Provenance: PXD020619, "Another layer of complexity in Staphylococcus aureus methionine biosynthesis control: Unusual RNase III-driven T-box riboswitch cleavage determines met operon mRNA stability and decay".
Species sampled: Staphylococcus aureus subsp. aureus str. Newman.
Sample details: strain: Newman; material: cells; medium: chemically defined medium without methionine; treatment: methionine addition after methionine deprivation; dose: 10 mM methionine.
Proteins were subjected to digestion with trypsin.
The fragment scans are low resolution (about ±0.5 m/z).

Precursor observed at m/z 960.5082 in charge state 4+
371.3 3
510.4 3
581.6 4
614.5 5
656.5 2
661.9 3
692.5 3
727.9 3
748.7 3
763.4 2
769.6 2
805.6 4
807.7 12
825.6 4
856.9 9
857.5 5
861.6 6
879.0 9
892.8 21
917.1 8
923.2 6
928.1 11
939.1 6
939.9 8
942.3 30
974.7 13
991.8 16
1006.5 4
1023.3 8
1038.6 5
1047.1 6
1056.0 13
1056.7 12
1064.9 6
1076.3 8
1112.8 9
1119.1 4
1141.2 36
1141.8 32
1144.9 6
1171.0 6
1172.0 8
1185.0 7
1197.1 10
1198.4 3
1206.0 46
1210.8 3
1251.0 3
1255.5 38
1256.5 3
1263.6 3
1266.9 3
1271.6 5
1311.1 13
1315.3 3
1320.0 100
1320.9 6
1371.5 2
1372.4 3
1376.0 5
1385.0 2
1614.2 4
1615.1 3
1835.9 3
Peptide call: GGKGGVDLANEVLEVIDQPNSFKPLYELELPLEQK [90%]
Calculated mass: 3838.0040 Da
Mass error: -0.1 ppm
Bonds covered: 4 of 34
Protein: Formate--tetrahydrofolate ligase (fhs, A6QHR5)
Residues: 412-446
Organism: Staphylococcus aureus
Order not shown by the fragments: G1-L13, E14-I16, D17-P19, N20-L30, P31-K35
Marked peaks: 1255.5 y34-H2O³⁺, 974.7 y16²⁺, 1076.3 b30³⁺, 1144.9 y19²⁺, 614.5 y5, 1210.8 b13, 1315.3 y22²⁺